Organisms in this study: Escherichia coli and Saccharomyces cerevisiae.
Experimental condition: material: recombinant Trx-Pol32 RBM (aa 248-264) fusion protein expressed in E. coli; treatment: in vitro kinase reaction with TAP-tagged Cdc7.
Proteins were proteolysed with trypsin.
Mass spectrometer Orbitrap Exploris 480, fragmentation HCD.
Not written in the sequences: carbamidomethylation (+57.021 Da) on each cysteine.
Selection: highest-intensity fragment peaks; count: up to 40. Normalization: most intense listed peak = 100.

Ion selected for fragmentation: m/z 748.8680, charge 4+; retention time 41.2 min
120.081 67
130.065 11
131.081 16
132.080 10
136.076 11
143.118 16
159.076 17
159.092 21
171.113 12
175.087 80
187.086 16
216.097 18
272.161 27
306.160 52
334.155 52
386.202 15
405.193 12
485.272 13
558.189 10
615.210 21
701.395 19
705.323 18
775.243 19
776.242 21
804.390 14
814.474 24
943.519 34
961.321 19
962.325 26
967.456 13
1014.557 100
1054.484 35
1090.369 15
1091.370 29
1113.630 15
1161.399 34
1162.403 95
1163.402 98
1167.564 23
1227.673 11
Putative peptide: SALAQEATQQHGTQGFAVLSYVYEHEK
Conf.: highly likely, 90%
Also possible: none close
Formula: C132H198N36O44; Precursor mass error: +2.2 ppm; Share of listed intensity explained: 21%; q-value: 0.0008; Protein: Nickel-responsive regulator (nikR, P0A6Z8); Residues: 38-64; Species: Escherichia coli; Order not fixed by the main ion series: S1-A2, A4-V18, Y23-K27
Fragment matches:
705.323 y5
804.390 y6
967.456 y7
1054.484 y8
1167.564 y9
159.076 b2
272.161 b3
131.081 a2
120.081 F immonium
136.076 Y immonium